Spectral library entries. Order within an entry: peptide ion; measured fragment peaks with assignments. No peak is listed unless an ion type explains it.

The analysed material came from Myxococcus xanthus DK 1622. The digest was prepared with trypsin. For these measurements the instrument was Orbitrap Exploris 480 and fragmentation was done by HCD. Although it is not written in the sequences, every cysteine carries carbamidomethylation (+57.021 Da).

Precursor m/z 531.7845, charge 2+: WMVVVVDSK
290.132  63 (a2+)
298.212  14 (internal VVV)
318.128  37 (b2+)
349.172  20 (y3+)
417.194  12 (b3+)
448.241  25 (y4+)
523.275  22 (parent-NH3++)
547.309  35 (y5+)
646.384  50 (y6+)
745.446  100 (y7+)
876.485  40 (y8+)
Posterior probability: 0.99

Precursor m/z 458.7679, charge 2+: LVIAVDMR
284.196  2 (internal VIA)
286.142  1 (internal AVD)
289.132  2 (y2-NH3+)
306.160  47 (y2+)
326.245  3 (b3+)
352.692  3 (y6++)
397.282  1 (b4+)
399.224  1 (internal IAVD)
404.160  3 (y3-NH3+)
421.186  7 (y3+)
503.229  1 (y4-NH3+)
520.255  19 (y4+)
591.292  49 (y5+)
687.349  1 (y6-NH3+)
704.376  100 (y6+)
803.443  8 (y7+)
Posterior probability: 0.99